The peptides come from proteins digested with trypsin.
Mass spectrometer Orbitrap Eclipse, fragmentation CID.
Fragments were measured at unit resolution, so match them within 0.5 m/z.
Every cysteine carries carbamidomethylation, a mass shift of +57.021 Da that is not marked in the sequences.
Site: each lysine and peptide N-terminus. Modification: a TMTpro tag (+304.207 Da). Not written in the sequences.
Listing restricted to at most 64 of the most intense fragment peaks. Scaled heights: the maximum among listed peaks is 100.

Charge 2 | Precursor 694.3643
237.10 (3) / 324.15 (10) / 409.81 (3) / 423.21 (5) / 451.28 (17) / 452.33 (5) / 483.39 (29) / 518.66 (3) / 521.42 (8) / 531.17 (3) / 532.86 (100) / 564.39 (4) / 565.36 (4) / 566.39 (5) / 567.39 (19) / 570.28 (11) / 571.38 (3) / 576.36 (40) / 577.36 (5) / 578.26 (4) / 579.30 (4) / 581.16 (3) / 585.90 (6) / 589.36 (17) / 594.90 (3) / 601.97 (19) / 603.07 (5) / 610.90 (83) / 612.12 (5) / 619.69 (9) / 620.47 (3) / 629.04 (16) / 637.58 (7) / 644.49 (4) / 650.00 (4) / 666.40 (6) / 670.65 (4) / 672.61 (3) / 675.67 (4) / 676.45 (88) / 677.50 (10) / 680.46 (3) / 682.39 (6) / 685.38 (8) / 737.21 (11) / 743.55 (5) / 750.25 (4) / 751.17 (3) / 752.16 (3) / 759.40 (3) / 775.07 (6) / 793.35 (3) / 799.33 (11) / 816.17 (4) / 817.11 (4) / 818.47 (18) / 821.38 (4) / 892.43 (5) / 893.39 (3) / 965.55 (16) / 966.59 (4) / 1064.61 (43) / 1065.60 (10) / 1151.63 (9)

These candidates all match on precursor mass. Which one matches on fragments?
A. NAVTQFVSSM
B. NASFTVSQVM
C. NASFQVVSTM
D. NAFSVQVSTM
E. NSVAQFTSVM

Selected: A, NAVTQFVSSM.

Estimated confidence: 0.99
Peak identities:
y2+ 237.10
y3+ 324.15
y4+ 423.21
y5+ 570.28
b3+ 589.36
precursor-H2O++ 685.38
y7+ 799.33
b5+ 818.47
b6+ 965.55
b6+ 13C 966.59
b7+ 1064.61
b7+ 13C 1065.60
b8+ 1151.63